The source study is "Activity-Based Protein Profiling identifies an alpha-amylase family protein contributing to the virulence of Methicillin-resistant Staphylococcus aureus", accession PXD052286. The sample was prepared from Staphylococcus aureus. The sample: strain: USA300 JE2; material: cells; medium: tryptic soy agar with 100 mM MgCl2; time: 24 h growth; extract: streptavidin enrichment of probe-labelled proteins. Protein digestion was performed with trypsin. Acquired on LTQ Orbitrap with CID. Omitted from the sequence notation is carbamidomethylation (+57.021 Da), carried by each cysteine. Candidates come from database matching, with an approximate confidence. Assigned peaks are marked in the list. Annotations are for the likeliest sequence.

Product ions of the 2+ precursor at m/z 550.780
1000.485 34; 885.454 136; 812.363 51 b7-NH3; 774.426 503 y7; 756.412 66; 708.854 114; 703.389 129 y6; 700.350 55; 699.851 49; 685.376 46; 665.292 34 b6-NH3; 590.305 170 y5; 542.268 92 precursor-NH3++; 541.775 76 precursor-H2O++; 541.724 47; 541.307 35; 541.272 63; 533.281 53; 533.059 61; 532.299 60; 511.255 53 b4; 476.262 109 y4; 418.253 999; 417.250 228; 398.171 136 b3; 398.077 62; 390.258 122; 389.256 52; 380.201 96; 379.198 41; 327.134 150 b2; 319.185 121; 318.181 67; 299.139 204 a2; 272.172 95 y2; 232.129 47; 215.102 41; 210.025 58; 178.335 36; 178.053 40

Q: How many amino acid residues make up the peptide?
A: A total of 9 residues.

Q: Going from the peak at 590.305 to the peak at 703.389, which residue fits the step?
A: That is a gap of 113.084, so it matches leucine or isoleucine (L/I) (residue mass 113.084).

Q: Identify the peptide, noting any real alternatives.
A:
1. YYALNGFPR (0.99)

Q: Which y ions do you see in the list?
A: y2, y4, y5, y6 and y7.

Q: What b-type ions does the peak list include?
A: b2, b3 and b4.